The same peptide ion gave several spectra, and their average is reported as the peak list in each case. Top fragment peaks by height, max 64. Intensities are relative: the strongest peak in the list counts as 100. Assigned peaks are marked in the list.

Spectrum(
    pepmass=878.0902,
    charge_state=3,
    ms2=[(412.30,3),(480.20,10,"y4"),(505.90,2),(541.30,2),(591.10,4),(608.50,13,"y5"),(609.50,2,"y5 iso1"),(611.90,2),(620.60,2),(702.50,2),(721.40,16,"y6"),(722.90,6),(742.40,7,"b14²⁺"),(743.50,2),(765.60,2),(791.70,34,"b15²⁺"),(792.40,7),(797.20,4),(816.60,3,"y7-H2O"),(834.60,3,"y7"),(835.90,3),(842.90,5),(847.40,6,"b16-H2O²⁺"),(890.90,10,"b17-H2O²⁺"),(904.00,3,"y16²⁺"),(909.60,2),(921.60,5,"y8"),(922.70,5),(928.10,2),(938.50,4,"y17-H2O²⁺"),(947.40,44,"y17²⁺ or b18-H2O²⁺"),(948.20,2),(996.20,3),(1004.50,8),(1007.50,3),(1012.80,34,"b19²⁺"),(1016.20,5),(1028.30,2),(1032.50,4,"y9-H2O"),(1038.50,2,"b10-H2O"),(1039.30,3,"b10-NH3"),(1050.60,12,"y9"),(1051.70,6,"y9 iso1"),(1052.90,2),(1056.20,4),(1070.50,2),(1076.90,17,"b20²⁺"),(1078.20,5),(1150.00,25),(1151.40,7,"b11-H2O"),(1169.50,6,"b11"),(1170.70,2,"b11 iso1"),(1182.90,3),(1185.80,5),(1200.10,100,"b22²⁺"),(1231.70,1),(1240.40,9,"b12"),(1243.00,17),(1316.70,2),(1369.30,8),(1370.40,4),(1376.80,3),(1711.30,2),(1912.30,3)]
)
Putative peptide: C(+39.99)GHVSNTSTELAENVESILQFVSK
Match confidence: confident
Competing matches: nothing close
Modified residues: cyclised carbamidomethylation on C1
Calculated mass: 2631.2486 Da
Explained intensity: 69%
From protein: Putative ribosome biogenesis protein C8F11.04 (SPAC8F11.04, Q9UT32)
Species: Schizosaccharomyces pombe

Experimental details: Taxon: Schizosaccharomyces pombe. The spectra were recorded with CID fragmentation. Low-resolution MS/MS; allow 0.5 m/z on fragment masses.